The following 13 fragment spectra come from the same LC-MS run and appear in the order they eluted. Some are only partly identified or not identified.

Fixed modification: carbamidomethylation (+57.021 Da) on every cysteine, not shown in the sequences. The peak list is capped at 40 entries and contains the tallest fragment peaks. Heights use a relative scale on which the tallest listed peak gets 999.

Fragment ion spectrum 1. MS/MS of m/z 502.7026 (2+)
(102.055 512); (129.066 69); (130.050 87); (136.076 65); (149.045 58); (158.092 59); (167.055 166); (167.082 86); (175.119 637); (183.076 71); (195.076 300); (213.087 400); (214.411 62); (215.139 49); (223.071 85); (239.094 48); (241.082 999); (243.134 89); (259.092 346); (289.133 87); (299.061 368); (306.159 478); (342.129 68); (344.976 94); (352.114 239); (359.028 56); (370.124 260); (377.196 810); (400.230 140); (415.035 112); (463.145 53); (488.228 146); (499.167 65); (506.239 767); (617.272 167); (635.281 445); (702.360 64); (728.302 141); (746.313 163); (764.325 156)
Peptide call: (pyro)-QEEEEAMR, probability 99%
Matched intensity: 76%
Species: Mus musculus
Matched peaks:
| m/z | ion |
|---|---|
| 175.119 | y1 |
| 306.159 | y2 |
| 377.196 | y3 |
| 506.239 | y4 |
| 635.281 | y5 |
| 764.325 | y6 |
| 241.082 | b2 |
| 370.124 | b3 |
| 499.167 | b4 |
| 158.092 | y1-NH3 |
| 289.133 | y2-NH3 |
| 488.228 | y4-H2O |
| 617.272 | y5-H2O |
| 746.313 | y6-H2O |
| 223.071 | b2-H2O |
| 352.114 | b3-H2O |
| 213.087 | a2 |
| 342.129 | a3 |
| 259.092 | int(EE) |
| 102.055 | immonium E |

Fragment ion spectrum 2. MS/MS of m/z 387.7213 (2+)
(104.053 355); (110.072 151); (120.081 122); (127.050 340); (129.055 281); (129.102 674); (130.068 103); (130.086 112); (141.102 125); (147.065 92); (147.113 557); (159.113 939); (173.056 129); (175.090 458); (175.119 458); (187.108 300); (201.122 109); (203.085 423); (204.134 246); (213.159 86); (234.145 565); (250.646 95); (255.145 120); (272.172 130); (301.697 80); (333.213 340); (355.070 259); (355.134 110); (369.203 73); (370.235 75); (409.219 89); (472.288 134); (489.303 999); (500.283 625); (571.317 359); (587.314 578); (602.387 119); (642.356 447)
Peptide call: GDLGVVSK, probability 98%
Matched intensity: 32%
Species: Mus musculus
Matched peaks:
| m/z | ion |
|---|---|
| 147.113 | y1 |
| 234.145 | y2 |
| 333.213 | y3 |
| 489.303 | y5 |
| 602.387 | y6 |
| 301.697 | y6(2+) |
| 173.056 | b2 |
| 129.102 | y1-H2O |
| 130.086 | y1-NH3 |

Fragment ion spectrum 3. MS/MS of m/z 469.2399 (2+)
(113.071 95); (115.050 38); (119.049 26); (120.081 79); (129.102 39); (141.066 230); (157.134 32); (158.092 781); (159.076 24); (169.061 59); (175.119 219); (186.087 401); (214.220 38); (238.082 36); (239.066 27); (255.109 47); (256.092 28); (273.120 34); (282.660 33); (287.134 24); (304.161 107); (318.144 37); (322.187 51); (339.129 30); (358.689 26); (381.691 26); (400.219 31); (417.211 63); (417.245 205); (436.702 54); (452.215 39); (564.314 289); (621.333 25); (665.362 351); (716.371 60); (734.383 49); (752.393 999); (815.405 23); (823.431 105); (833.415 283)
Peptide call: NASTFLER, probability 99%
Matched intensity: 80%
Species: Mus musculus
Matched peaks:
| m/z | ion |
|---|---|
| 175.119 | y1 |
| 304.161 | y2 |
| 417.245 | y3 |
| 564.314 | y4 |
| 282.660 | y4(2+) |
| 665.362 | y5 |
| 752.393 | y6 |
| 823.431 | y7 |
| 186.087 | b2 |
| 273.120 | b3 |
| 287.134 | y2-NH3 |
| 400.219 | y3-NH3 |
| 734.383 | y6-H2O |
| 169.061 | b2-NH3 |
| 255.109 | b3-H2O |
| 256.092 | b3-NH3 |
| 158.092 | a2 |
| 141.066 | int(AS-H2O) |
| 159.076 | int(AS) |
| 120.081 | immonium F |

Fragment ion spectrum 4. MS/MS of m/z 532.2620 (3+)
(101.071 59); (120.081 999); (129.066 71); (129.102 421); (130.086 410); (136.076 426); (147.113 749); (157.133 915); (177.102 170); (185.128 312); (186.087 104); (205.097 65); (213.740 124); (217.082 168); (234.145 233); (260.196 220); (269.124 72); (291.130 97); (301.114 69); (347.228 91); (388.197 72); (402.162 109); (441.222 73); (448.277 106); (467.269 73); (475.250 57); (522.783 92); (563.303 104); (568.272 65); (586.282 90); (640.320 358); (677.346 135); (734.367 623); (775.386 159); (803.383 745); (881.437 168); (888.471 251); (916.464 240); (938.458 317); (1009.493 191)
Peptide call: AITDGQAGFGNDTLSK, probability 99%
Matched intensity: 70%
Species: Mus musculus
Matched peaks:
| m/z | ion |
|---|---|
| 147.113 | y1 |
| 234.145 | y2 |
| 347.228 | y3 |
| 448.277 | y4 |
| 563.303 | y5 |
| 677.346 | y6 |
| 734.367 | y7 |
| 881.437 | y8 |
| 441.222 | y8(2+) |
| 938.458 | y9 |
| 1009.493 | y10 |
| 185.128 | b2 |
| 586.282 | b6 |
| 129.102 | y1-H2O |
| 130.086 | y1-NH3 |
| 568.272 | b6-H2O |
| 157.133 | a2 |
| 129.066 | int(AG) |
| 177.102 | int(GF-CO) |
| 186.087 | int(GQ) |
| 205.097 | int(GF) |
| 217.082 | int(TD) |
| 301.114 | int(DGQ) |
| 402.162 | int(TDGQ) |
| 101.071 | immonium Q |
| 120.081 | immonium F |

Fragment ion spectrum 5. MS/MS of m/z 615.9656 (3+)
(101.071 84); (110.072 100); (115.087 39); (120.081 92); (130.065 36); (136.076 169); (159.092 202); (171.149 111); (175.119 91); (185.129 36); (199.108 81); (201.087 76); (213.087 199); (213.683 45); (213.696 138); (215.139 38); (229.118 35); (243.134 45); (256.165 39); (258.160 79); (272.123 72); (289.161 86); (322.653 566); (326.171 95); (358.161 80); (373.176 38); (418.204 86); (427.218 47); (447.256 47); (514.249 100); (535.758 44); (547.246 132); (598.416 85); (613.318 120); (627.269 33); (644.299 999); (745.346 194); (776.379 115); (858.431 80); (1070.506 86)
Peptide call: AALEEVYPDLTPEENR, probability 99%
Matched intensity: 76%
Species: Mus musculus
Matched peaks:
| m/z | ion |
|---|---|
| 175.119 | y1 |
| 289.161 | y2 |
| 418.204 | y3 |
| 547.246 | y4 |
| 644.299 | y5 |
| 322.653 | y5(2+) |
| 745.346 | y6 |
| 373.176 | y6(2+) |
| 858.431 | y7 |
| 1070.506 | y9 |
| 535.758 | y9(2+) |
| 256.165 | b3 |
| 514.249 | b5 |
| 613.318 | b6 |
| 776.379 | b7 |
| 627.269 | y5-NH3 |
| 115.087 | a2 |
| 185.129 | int(AL) |
| 199.108 | int(TP) |
| 213.087 | int(PD) |
| 215.139 | int(LT) |
| 229.118 | int(EV) |
| 243.134 | int(LE) |
| 326.171 | int(PDL) |
| 358.161 | int(EEV) |
| 427.218 | int(PDLT) |
| 136.076 | immonium Y |

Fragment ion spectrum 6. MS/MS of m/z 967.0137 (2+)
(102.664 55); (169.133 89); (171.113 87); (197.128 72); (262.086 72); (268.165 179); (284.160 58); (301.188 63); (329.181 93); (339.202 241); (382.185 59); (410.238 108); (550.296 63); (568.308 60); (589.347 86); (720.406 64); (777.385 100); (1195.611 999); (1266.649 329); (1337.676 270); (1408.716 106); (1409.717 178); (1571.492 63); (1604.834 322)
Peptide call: AVGTPVAAAPSSSFTPGFLR, probability 90%
Matched intensity: 86%
Species: Mus musculus
Matched peaks:
| m/z | ion |
|---|---|
| 589.347 | y5 |
| 1195.611 | y11 |
| 1266.649 | y12 |
| 1337.676 | y13 |
| 1408.716 | y14 |
| 1604.834 | y16 |
| 171.113 | b2 |
| 329.181 | b4 |
| 720.406 | b9-H2O |
| 301.188 | a4 |
| 169.133 | int(PV-CO) |
| 197.128 | int(PV) |
| 268.165 | int(PVA) |
| 339.202 | int(PVAA) |
| 410.238 | int(PVAAA) |
| 1409.717 | y14 iso1 |

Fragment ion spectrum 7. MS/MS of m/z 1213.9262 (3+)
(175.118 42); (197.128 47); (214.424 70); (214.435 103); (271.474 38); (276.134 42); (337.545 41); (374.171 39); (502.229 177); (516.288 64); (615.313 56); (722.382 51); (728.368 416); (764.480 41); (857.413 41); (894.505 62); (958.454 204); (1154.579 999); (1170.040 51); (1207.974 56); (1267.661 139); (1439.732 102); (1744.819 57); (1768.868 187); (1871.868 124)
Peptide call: SLPVHTSPQNM(ox)LM(ox)FQQPEFQLPVTEPDINNR, probability 90%
Matched intensity: 81%
Matched peaks:
| m/z | ion |
|---|---|
| 175.118 | y1 |
| 516.288 | y4 |
| 728.368 | y6 |
| 857.413 | y7 |
| 958.454 | y8 |
| 1154.579 | y10 |
| 1267.661 | y11 |
| 1768.868 | y15 |
| 722.382 | b7 |
| 1871.868 | b16 |
| 197.128 | int(PV) |
| 276.134 | int(FQ) |
| 374.171 | int(PEF) |
| 502.229 | int(QPEF) |
| 615.313 | int(PEFQL) |

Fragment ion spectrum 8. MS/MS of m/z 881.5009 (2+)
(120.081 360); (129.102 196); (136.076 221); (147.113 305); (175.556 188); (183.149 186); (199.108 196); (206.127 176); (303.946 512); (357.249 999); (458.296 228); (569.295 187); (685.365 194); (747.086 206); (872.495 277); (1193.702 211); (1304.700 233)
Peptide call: TPLQELHQMILTPIK, probability 90%
Matched intensity: 58%
Matched peaks:
| m/z | ion |
|---|---|
| 147.113 | y1 |
| 357.249 | y3 |
| 458.296 | y4 |
| 1193.702 | y10 |
| 199.108 | b2 |
| 569.295 | b5 |
| 1304.700 | b11 |
| 129.102 | y1-H2O |
| 872.495 | p-H2O(2+) |

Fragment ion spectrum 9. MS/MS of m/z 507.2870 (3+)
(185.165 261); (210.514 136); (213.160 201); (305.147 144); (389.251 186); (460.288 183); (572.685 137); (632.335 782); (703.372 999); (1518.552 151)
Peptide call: VLAFLSSVAGDALTR, probability 90%
Matched intensity: 82%
Species: Mus musculus
Matched peaks:
| m/z | ion |
|---|---|
| 389.251 | y3 |
| 460.288 | y4 |
| 632.335 | y6 |
| 703.372 | y7 |
| 213.160 | b2 |
| 185.165 | a2 |

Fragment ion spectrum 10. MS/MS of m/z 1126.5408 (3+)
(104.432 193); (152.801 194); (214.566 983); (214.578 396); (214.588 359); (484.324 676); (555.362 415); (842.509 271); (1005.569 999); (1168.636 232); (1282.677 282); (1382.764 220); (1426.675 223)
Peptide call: GKNQAFIEMNTEEAANTM(ox)VNYYTSVAPVLR, probability 30% / GKNQAFIEM(ox)NTEEAANTMVNYYTSVAPVLR, probability 30%
Matched peaks, taking the likeliest candidate:
| m/z | ion |
|---|---|
| 484.324 | y4 |
| 555.362 | y5 |
| 842.509 | y8 |
| 1005.569 | y9 |
| 1168.636 | y10 |
| 1282.677 | y11 |

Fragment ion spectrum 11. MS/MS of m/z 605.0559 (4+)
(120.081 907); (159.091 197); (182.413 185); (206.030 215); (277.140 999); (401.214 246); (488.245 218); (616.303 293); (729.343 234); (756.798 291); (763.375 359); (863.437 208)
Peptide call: DKDQEIIAVDEWIVFQSPER, probability 90%
Matched intensity: 56%
Species: Mus musculus
Matched peaks:
| m/z | ion |
|---|---|
| 401.214 | y3 |
| 488.245 | y4 |
| 616.303 | y5 |
| 763.375 | y6 |
| 729.343 | b6 |
| 120.081 | immonium F |
| 159.091 | immonium W |

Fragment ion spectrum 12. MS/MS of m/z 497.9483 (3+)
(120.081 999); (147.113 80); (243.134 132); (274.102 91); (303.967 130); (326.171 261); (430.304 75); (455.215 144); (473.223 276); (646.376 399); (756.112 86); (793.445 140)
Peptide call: ETIEILFSEGLIK, probability 90%
Matched intensity: 92%
Matched peaks:
| m/z | ion |
|---|---|
| 147.113 | y1 |
| 430.304 | y4 |
| 646.376 | y6 |
| 793.445 | y7 |
| 473.223 | b4 |
| 326.171 | b3-H2O |
| 455.215 | b4-H2O |
| 243.134 | int(IE) |
| 274.102 | int(SEG) |
| 120.081 | immonium F |

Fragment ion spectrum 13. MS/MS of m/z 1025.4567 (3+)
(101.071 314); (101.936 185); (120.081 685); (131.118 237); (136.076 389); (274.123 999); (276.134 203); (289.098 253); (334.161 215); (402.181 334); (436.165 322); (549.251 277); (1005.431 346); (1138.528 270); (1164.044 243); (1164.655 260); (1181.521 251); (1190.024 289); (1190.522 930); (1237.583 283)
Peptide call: ICQFFPSFCMLDYQVDYDNHALYK, probability 90%
Matched intensity: 67%
Species: Mus musculus
Matched peaks:
| m/z | ion |
|---|---|
| 1138.528 | y9 |
| 1237.583 | y10 |
| 1190.024 | y19(2+) |
| 274.123 | b2 |
| 402.181 | b3 |
| 549.251 | b4 |
| 1181.521 | y19-NH3(2+) |
| 276.134 | int(QF) |
| 289.098 | int(CQ) |
| 436.165 | int(CQF) |
| 101.071 | immonium Q |
| 120.081 | immonium F |
| 136.076 | immonium Y |

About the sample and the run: Derived from Mus musculus. The sample: strain: mHippoE-2; material: hippocampal cell line lysate; extract: RNA pulldown, streptavidin-agarose, biotin elution. Digestion protease: trypsin. The peptides were measured on Q Exactive HF.